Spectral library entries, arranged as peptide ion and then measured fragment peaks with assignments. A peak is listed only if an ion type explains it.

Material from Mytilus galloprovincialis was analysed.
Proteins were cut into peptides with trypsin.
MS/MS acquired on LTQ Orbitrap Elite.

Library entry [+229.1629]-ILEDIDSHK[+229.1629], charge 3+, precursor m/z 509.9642
102.055  9 <imm. E>,
110.071  50 <imm. H>,
230.171  31 <intact tag>,
315.260  9 <a1>,
343.255  14 <b1>,
376.276  58 <y1>,
456.340  9 <b2>,
513.335  13 <y2>,
585.381  19 <b3>,
600.369  10 <y3>,
700.409  100 <b4>,
715.395  12 <y4>,
813.497  10 <b5>,
928.516  29 <b6>
Certainty: confident

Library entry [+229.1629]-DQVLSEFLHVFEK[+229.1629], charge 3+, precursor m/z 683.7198
110.070  64 <imm. H>,
120.080  32 <imm. F>,
230.169  11 <intact tag>,
376.274  13 <y1>,
473.253  20 <b2>,
505.316  21 <y2>,
572.323  28 <b3>,
652.385  56 <y3>,
685.403  22 <b4>,
751.450  67 <y4>,
754.426  13 <b5-H2O>,
772.438  25 <b5>,
883.465  15 <b6-H2O>,
888.512  18 <y5>,
901.479  100 <b6>,
1020.552  18 <a7>,
1048.550  72 <b7>,
1161.631  30 <b8>
Certainty: confident

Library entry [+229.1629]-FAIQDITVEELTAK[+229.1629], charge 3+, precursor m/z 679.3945
101.071  8 <imm. Q>,
230.170  22 <intact tag>,
376.276  24 <y1>,
447.312  32 <y2>,
448.277  25 <b2>,
548.363  43 <y3>,
561.359  46 <b3>,
661.445  11 <y4>,
689.423  18 <b4>,
804.445  100 <b5>,
901.511  12 <y6-H2O>,
917.527  27 <b6>,
919.525  28 <y6>,
1000.571  35 <b7-H2O>,
1018.584  15 <b7>
Certainty: confident

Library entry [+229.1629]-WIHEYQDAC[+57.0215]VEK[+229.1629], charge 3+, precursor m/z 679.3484
102.055  10 <imm. E>,
110.071  48 <imm. H>,
136.076  33 <imm. Y>,
230.170  100 <intact tag>,
376.276  50 <y1>,
416.249  27 <b1>,
505.319  53 <y2>,
529.334  53 <b2>,
604.384  18 <y3>,
666.394  13 <b3>,
764.416  22 <y4>,
795.436  13 <b4>,
835.456  14 <y5>
Certainty: confident

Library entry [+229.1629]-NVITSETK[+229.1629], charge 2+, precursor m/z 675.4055
230.170  100 <intact tag>,
316.219  14 <a1>,
344.214  50 <b1>,
376.276  27 <y1>,
415.287  31 <a2>,
443.282  61 <b2>,
477.324  16 <y2>,
528.375  5 <a3>,
556.365  35 <b3>,
606.369  10 <y3>,
629.418  5 <a4>,
657.413  18 <b4>,
693.398  20 <y4>,
744.453  8 <b5>,
776.436  5 <y5-H2O>,
794.446  60 <y5>,
845.492  7 <a6>,
873.486  19 <b6>,
907.531  32 <y6>,
1006.598  17 <y7>
Certainty: confident

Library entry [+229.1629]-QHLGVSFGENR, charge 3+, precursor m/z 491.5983
110.069  36 <imm. H>,
120.081  16 <imm. F>,
158.091  4 <y1-NH3>,
175.119  12 <y1>,
207.113  13 <internal-SF-CO>,
230.170  20 <intact tag>,
235.107  4 <internal-SF>,
272.135  10 <y2-NH3>,
289.161  15 <y2>,
292.129  4 <internal-SFG>,
330.233  14 <a1>,
358.228  60 <b1>,
418.204  3 <y3>,
458.197  5 <y4-NH3>,
467.293  23 <a2>,
475.226  17 <y4>,
495.287  100 <b2>,
608.367  5 <b3>,
622.295  20 <y5>,
665.392  16 <b4>,
709.326  50 <y6>,
790.386  3 <y7-H2O>,
808.387  7 <y7>,
865.414  48 <y8>
Certainty: confident